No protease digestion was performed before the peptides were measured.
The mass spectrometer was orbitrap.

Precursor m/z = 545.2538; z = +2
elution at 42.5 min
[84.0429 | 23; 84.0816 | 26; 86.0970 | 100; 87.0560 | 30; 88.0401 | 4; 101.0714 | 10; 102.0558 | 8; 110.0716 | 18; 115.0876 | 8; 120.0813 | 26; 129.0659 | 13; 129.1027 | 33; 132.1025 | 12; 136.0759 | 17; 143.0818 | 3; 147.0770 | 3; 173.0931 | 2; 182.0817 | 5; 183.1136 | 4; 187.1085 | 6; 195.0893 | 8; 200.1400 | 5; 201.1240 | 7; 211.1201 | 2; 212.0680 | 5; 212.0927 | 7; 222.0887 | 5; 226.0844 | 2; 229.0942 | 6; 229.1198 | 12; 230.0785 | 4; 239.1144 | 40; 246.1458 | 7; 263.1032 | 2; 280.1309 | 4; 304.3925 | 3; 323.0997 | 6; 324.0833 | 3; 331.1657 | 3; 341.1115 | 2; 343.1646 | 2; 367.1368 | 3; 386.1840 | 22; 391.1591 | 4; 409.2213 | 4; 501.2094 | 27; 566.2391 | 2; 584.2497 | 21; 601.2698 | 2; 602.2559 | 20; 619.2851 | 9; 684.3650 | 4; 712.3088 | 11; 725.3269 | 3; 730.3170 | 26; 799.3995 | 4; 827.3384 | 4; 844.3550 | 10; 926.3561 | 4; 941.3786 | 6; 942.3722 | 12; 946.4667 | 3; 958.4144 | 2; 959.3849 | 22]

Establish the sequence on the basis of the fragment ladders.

The 2+ precursor ion, m/z 545.2538, has neutral mass 1088.493 Da.

Stepping through the b ions from the N-terminus, beginning from a proton (1.007):
b2 239.1144: +238.1071 = a mass that would fit H + T
b3 386.1840: +147.0696 = F
b4 501.2094: +115.0254 = D
b5 602.2559: +101.0465 = T
b6 730.3170: +128.0611 = Q
b7 844.3550: +114.0380 = N
b8 958.4144: +114.0594 = N
The whole peptide (MH+ - H2O) lies 113.08 above the last b ion, matching L/I

What the steps support is <238.1071>FDTQNNL; they leave the rest open. I and L are not distinguished.

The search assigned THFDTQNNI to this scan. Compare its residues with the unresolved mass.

Gap 238.1071 -> TH (238.107)
Peptide mass: 1088.489 Da (calculated).

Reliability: near certain, 99%
Ions assigned: 132.1025: y1, 246.1458: y2, 239.1144: b2, 386.1840: b3, 501.2094: b4, 602.2559: b5, 730.3170: b6, 844.3550: b7, 958.4144: b8, 229.1198: y2-NH3, 343.1646: y3-NH3, 584.2497: b5-H2O, 712.3088: b6-H2O, 827.3384: b7-NH3, 941.3786: b8-NH3, 211.1201: a2, 229.0942: internal NN, 263.1032: internal FD, 86.0970: immonium L/I, 87.0560: immonium N, 88.0401: immonium D, 101.0714: immonium Q, 110.0716: immonium H, 120.0813: immonium F